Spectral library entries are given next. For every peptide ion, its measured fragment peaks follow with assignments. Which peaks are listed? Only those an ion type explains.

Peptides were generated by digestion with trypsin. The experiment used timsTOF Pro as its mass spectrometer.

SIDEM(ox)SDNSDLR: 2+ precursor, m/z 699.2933
245.074	14	internal-DE
316.147	6	b3+
403.228	8	y3+
490.253	8	y4+
528.225	5	b5-CH4SO+
532.725	5	y9-H2O++
574.212	7	b5-H2O+
590.226	14	y10-H2O++
599.241	25	y10++
604.304	27	y5+
667.288	4	p-CH4SO++
719.332	10	y6+
788.344	19	y7-H2O+
806.359	100	y7+
953.394	79	y8+
1018.440	14	y9-CH4SO+
1064.429	6	y9-H2O+
1082.437	19	y9+
1133.470	38	y10-CH4SO+
1180.445	19	y10-NH3+
1197.461	28	y10+
Match confidence: 99%

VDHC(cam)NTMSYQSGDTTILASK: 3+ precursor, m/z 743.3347
355.626	28	b6-NH3++
379.159	17	internal-SYQ
418.268	14	y4+
464.173	22	b8-H2O++
496.759	17	y10++
531.348	19	y5+
546.191	16	b9-NH3++
551.787	15	y11-H2O++
554.713	20	b9++
626.230	28	b5+
632.397	43	y6+
653.739	30	b11-NH3++
682.259	16	b12-NH3++
733.448	26	y7+
858.319	63	b7+
905.493	59	y9+
927.342	84	b8-H2O+
945.361	53	b8+
992.523	100	y10+
1108.407	13	b9+
1120.584	75	y11+
1352.657	41	y13-H2O+
Match confidence: 99%

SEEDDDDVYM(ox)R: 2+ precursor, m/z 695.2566
217.082	25	b2+
461.153	14	b4+
485.217	74	y3+
522.696	21	y8++
584.282	42	y4+
643.215	26	y10-NH3++
673.187	14	b6-H2O+
699.308	43	y5+
750.340	41	y6-CH4SO+
814.333	13	y6+
887.285	17	b8-H2O+
929.358	64	y7+
980.395	26	y8-CH4SO+
1044.383	100	y8+
1109.424	25	y9-CH4SO+
Match confidence: 99%

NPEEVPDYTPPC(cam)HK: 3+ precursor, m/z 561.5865
284.170	6	y2+
319.655	8	y5++
324.118	10	b3-NH3+
355.144	3	internal-PPC(cam)
442.191	4	a4+
444.199	11	y3+
453.154	6	b4-NH3+
470.183	27	b4+
492.204	8	internal-PPC(cam)H
524.230	4	y4-NH3+
541.254	38	y4+
549.243	5	y9-NH3++
552.233	5	b5-NH3+
557.749	12	y9++
569.255	26	b5+
638.306	100	y5+
721.340	4	y6-H2O+
739.361	7	y6+
781.337	6	b7+
Match confidence: 99%